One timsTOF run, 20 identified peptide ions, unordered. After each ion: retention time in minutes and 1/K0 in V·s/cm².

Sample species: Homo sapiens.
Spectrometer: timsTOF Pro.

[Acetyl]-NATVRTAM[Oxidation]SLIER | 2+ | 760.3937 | 51.7 min | 1.079
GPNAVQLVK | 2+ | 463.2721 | 32.7 min | 0.812
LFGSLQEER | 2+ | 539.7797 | 42.0 min | 0.880
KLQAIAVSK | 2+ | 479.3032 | 22.3 min | 0.829
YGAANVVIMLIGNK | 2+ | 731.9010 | 87.1 min | 0.996
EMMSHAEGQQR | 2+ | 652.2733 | 12.1 min | 0.931
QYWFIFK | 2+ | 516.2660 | 79.1 min | 0.863
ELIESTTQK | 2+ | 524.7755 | 24.5 min | 0.855
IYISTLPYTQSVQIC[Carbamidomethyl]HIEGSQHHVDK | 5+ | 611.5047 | 58.9 min | 0.894
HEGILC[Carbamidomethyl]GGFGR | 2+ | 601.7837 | 38.1 min | 0.913
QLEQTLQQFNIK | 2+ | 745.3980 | 61.6 min | 1.032
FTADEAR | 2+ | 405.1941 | 17.2 min | 0.775
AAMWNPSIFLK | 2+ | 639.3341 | 80.9 min | 0.940
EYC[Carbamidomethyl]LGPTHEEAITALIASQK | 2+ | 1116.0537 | 68.3 min | 1.257
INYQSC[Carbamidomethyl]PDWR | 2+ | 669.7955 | 40.4 min | 0.940
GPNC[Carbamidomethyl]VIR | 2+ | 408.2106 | 18.4 min | 0.784
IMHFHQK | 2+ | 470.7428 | 23.0 min | 0.820
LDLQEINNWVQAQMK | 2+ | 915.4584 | 94.6 min | 1.115
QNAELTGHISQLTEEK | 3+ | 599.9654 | 42.9 min | 0.860
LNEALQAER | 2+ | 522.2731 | 26.4 min | 0.879